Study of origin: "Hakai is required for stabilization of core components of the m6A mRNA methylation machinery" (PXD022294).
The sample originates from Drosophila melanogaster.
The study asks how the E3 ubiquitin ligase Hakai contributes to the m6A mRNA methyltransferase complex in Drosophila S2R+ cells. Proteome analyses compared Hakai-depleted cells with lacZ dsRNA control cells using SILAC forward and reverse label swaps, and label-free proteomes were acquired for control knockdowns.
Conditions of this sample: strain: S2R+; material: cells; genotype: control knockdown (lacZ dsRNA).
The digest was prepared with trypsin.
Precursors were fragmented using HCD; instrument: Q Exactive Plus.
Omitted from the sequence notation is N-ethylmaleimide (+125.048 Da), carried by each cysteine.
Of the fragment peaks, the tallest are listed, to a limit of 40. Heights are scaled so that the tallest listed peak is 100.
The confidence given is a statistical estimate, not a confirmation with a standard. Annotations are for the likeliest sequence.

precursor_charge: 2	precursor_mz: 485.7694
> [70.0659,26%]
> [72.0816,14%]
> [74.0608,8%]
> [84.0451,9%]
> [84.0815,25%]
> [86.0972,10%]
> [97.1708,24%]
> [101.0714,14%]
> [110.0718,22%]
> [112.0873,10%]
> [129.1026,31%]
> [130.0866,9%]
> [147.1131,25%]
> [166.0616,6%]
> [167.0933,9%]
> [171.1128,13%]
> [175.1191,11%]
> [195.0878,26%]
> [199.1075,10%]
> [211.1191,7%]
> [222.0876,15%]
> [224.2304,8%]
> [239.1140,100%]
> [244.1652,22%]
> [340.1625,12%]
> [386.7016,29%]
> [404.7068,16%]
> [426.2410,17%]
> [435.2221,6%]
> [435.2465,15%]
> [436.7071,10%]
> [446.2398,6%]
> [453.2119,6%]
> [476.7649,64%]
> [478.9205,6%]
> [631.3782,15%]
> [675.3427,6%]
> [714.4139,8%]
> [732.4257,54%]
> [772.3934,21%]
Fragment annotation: 147.1131 = y1+ +K, 631.3782 = y6+, 732.4257 = y7+ +T, 435.2465 = y8++ +H, 239.1140 = b2+ +TH, 340.1625 = b3+ +T, 129.1026 = y1-H2O+, 130.0866 = y1-NH3+, 714.4139 = y7-H2O+, 426.2410 = y8-H2O++, 74.0608 = a1+, 211.1191 = a2+, 476.7649 = parent-H2O++, 171.1128 = int(AV), 72.0816 = imm. V, 84.0451 = imm. Q-NH3, 84.0815 = imm. K-NH3, 101.0714 = imm. Q, 110.0718 = imm. H
Possible identities:
  THTSAVQVK [99%]
Precursor error: -0.1 ppm
Bond coverage: 4 of 8
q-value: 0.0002
Observed mass: 969.524 Da